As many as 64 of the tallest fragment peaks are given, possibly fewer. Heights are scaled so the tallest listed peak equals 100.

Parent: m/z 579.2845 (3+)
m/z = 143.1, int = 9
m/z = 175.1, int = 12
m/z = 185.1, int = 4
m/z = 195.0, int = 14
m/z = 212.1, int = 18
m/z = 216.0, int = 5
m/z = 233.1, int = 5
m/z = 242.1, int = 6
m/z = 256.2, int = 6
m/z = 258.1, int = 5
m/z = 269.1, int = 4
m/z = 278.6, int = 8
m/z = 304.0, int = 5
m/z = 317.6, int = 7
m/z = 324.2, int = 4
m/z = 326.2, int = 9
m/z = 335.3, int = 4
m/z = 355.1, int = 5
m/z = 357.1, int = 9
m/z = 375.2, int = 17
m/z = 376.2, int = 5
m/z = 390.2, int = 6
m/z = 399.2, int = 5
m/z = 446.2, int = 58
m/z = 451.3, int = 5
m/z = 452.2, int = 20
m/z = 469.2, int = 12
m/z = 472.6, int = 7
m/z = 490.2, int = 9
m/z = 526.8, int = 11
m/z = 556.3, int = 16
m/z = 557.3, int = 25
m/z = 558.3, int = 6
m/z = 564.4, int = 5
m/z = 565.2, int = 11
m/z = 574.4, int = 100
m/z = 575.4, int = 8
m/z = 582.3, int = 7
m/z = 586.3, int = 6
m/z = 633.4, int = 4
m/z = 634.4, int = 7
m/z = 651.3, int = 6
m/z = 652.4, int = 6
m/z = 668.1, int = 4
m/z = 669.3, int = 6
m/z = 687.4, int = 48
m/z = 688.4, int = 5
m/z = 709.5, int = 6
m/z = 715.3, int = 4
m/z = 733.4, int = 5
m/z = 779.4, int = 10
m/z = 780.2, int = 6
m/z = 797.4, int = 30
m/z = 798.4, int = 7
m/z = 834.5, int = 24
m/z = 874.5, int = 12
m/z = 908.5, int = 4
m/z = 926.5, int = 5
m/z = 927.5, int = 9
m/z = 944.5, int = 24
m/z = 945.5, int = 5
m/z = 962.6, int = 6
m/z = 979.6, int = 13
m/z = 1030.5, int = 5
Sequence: [Carbamidomethyl]-QMEQISQFLQAAER, 45%; alternatively QM[Carbamidomethyl]EQISQFLQAAER, 5%
The fragments leave the site open.
Explained peaks (first sequence): y_1+ at 175.1 | y_3+ at 375.2 | y_3+ M+1 at 376.2 | y_4+ or b_3+ at 446.2 | b_4-H2O+ or y_5-H2O+ at 556.3 | b_4-NH3+ or y_5-NH3+ at 557.3 | y_5+ at 574.4 | y_5+ M+1 at 575.4 | y_6+ at 687.4 | y_6+ M+1 at 688.4 | y_7+ at 834.5 | y_8-H2O+ at 944.5 | y_8+ at 962.6

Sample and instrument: The sample was taken from Homo sapiens. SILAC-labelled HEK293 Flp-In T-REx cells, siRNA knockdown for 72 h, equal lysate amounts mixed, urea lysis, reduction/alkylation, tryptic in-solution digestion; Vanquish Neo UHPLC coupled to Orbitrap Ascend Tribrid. Protease used: trypsin. The spectra come from Orbitrap Ascend, and fragmentation was by HCD. Expect fragment mass errors of up to 0.5 m/z.